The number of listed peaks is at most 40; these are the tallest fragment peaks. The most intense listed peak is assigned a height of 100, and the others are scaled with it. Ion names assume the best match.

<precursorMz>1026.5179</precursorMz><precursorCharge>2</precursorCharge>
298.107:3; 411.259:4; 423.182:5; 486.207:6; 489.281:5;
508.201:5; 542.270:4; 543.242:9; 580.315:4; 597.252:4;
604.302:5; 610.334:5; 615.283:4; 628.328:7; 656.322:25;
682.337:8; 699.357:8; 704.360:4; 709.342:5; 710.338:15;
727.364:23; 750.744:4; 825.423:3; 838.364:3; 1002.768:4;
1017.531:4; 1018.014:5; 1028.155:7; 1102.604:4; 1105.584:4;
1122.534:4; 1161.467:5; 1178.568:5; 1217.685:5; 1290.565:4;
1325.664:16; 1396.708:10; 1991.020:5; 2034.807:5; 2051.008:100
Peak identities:
- 656.322: b6
- 727.364: b7
- 1325.664: y11
- 710.338: b7-NH3
- 1396.708: y12
- 543.242: b5
- 628.328: a6
- 508.201: int. TYQD
- 1018.014: precursor-NH3++
- 709.342: b7-H2O
- 1017.531: precursor-H2O++
Proposed peptide: NLEEGLAPTYQDVLYQAK
Reliability: weak, 60%
Also possible: another sequence or form - weak, 40%

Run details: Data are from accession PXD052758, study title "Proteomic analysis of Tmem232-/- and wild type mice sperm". In terms of species, the sample is from Mus musculus. Sample conditions: material: sperm from caudal epididymis; time: 8 weeks old; multiplexed genotypes: Tmem232 knockout and wild type. Enzyme used for proteolysis: trypsin. Measured on timsTOF Pro. Peaks come from MaxQuant's processed lists, in which most multiply charged fragments are given as 1+.